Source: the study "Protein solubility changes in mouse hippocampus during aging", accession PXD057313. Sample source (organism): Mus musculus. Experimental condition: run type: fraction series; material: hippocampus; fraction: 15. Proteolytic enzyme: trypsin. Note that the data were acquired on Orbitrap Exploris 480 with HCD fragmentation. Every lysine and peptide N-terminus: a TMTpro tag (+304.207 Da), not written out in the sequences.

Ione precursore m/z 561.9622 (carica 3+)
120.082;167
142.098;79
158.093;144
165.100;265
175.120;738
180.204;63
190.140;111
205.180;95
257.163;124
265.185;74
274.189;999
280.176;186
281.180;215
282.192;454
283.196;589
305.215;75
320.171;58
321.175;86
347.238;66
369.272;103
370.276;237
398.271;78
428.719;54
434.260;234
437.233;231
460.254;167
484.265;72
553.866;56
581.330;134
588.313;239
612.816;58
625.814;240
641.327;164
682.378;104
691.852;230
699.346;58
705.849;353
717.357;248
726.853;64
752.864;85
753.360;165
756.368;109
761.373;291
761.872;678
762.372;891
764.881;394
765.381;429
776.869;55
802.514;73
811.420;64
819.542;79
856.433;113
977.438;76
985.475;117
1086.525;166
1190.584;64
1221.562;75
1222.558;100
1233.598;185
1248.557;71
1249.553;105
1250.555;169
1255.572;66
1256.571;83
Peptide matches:
- EFTEREQGEVR (confidence 99%)
Modified residues: only the fixed ones
Monoisotopic mass: 1682.8549 Da
Mass error: +5.9 ppm
Protein: Ubiquitin carboxyl-terminal hydrolase isozyme L1 (Uchl1, Q9R0P9)
Position in protein: 203-213
Order not fixed by the main ion series: none
Fragment assignments:
- 120.08: Imm-F
- 158.09: y1-NH3
- 175.12: y1
- 257.16: y2-NH3
- 274.19: y2
- 305.22: tag ion
- 428.72: y7-NH3²⁺
- 434.26: b1
- 437.23: y7²⁺
- 460.25: y4
- 484.27: b5²⁺
- 581.33: b2
- 588.31: y5
- 612.82: b7²⁺
- 625.81: y10²⁺
- 641.33: b8²⁺
- 682.38: b3
- 699.35: y6-H2O
- 705.85: b9²⁺
- 717.36: y6
- 811.42: b4
- 856.43: y7-NH3
- 985.48: y8-NH3
- 1086.53: y9-NH3
- 1233.60: y10-NH3